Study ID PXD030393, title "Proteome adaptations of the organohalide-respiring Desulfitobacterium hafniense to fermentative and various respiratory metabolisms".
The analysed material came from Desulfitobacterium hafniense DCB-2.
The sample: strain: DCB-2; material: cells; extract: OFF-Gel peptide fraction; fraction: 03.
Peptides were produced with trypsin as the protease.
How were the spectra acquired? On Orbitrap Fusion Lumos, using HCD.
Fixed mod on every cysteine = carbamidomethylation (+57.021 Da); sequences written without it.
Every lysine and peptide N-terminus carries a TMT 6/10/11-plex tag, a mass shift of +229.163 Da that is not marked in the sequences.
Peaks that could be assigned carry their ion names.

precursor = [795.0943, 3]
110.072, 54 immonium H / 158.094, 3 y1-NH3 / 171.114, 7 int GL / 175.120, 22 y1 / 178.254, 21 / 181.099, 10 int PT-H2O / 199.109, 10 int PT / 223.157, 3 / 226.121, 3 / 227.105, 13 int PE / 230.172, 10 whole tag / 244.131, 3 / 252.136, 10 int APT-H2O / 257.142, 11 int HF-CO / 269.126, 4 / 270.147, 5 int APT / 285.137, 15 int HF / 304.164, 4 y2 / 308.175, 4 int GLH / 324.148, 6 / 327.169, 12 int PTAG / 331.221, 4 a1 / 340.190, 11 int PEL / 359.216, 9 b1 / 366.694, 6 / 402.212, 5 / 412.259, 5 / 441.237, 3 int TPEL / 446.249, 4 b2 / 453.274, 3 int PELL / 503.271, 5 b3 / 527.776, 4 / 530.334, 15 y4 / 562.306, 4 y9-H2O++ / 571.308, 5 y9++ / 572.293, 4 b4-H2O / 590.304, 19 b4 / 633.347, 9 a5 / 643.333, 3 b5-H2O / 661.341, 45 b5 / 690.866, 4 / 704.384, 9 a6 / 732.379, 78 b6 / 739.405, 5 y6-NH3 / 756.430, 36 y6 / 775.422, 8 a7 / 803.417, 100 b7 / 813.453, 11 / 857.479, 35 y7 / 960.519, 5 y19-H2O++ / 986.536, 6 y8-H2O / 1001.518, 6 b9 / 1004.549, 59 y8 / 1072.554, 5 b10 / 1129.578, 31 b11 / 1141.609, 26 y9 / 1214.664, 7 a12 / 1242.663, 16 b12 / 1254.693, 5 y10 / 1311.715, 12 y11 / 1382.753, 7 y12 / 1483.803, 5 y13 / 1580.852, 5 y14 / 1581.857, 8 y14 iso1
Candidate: ESGSAAAPTAGLHFTPELLER, probability 0.99
PTMs: only the fixed ones
Error: +9.6 ppm
Matched intensity: 92%
Bonds covered: 18 of 20
From protein: S-adenosylmethionine:tRNA ribosyltransferase-isomerase (queA, B8FQV3)
Protein positions: 171-191
Species: Desulfitobacterium hafniense
Measured neutral mass: 2382.261 Da
Order not fixed by the main ion series: P16-E17